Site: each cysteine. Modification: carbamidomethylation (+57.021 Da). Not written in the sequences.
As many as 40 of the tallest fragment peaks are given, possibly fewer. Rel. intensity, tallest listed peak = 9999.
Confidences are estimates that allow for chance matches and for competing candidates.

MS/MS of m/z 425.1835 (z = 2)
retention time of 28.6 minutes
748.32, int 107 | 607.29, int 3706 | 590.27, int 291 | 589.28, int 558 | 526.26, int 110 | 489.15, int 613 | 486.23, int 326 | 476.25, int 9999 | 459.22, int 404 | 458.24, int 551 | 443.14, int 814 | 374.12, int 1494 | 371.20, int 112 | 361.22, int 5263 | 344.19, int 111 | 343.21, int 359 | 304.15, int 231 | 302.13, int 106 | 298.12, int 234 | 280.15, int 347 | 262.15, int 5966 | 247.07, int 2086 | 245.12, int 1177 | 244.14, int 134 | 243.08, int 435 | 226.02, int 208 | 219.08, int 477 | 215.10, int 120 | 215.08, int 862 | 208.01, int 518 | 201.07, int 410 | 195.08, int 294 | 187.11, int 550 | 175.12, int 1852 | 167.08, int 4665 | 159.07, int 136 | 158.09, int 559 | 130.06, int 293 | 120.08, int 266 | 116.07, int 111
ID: (pyro)-QMMDVSR (99%)
Mods: cyclisation to pyroglutamate on the N-terminus
Molecular formula: C33H56N10O12S2
Theoretical neutral mass: 848.3521 Da
Ion assignments:
y1-NH3 158.09
y1 175.12
VS internal 187.11
a2 215.08
DV internal 215.10
MD-CO internal 219.08
b2 243.08
y2-H2O 244.14
y2-NH3 245.12
MD internal 247.07
y2 262.15
DVS internal 302.13
y5(2+) 304.15
y3-H2O 343.21
y3-NH3 344.19
y3 361.22
b3 374.12
y4-H2O 458.24
y4-NH3 459.22
y4 476.25
b4 489.15
y5-H2O 589.28
y5 607.29

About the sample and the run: Material from Homo sapiens was analysed. The proteins underwent trypsin digestion. The fragmentation method was HCD.